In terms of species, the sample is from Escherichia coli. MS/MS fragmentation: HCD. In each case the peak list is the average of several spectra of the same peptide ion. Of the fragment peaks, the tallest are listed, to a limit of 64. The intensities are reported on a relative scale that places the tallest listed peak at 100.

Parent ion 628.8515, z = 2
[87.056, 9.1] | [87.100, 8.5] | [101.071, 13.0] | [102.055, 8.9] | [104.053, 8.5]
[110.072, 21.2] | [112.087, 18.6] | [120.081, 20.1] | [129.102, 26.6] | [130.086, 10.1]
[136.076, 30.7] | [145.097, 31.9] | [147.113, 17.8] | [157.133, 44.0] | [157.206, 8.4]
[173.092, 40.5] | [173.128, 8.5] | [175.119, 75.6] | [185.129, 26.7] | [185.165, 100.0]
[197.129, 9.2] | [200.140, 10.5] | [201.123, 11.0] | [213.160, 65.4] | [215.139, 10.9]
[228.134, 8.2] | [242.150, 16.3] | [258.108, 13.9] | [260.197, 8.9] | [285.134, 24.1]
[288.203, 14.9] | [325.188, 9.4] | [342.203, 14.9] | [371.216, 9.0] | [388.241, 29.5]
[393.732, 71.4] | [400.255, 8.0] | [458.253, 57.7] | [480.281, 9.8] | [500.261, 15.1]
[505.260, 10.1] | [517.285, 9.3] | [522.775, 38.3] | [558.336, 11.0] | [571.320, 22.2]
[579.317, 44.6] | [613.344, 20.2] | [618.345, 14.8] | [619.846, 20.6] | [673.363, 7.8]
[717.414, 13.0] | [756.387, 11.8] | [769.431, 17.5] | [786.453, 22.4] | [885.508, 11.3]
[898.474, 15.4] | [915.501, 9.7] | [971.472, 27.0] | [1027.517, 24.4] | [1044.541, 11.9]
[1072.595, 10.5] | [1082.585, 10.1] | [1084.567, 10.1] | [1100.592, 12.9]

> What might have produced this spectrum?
{"VLEEGVIEGRR": "99%"}

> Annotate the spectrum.
185.165 a_2, 175.119 y_1, 393.732 y_7++, 213.160 b_2, 458.253 y_8++, 579.317 y_10++, 522.775 y_9++, 388.241 y_3, 1027.517 y_9-NH3, 786.453 y_7, 619.846 precursor-H2O++, 613.344 y_5-NH3, 112.087 Imm-R-NH3, 769.431 y_7-NH3, 898.474 y_8-NH3, 500.261 y_4-NH3, 342.203 b_3, 1044.541 y_9, 1082.585 b_10, 915.501 y_8, 517.285 y_4, 371.216 y_3-NH3, 102.055 Imm-E